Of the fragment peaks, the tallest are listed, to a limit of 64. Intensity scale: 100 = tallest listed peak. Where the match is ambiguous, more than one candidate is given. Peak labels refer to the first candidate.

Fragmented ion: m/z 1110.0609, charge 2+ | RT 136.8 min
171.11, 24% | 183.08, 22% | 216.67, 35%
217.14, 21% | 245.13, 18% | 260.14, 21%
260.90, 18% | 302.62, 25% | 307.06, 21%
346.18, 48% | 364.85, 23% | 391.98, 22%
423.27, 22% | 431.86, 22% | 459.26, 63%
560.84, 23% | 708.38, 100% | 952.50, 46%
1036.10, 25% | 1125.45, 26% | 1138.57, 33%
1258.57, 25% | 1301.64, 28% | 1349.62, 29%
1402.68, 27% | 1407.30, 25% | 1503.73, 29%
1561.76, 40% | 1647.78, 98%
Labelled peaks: 708.38 y6, 1647.78 y15, 459.26 b4, 346.18 b3, 952.50 y8, 1138.57 y10, 1503.73 y13, 1301.64 y11, 1402.68 y12, 171.11 a2, 217.14 int. PF-CO, 245.13 int. PF
What it could be:
1) TPFLLSGTTYADLMPHDLAR [good]
Mods: none
Chemical formula: C100H155N25O30S
Error: -0.9 ppm
Protein: Trifunctional enzyme subunit beta, mitochondrial (HADHB, A0A671VLM2)
Position in protein: 61-80
Order not shown by the fragments: T1-F3, S6-G7, A11-D12, L13-M14, P15-R20

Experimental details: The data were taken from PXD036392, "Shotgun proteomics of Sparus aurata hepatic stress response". Sampled organism(s): Sparus aurata. Experimental condition: material: liver; trial: net handling; time: 45 days. Proteins were proteolysed with trypsin. Instrument used: Q Exactive.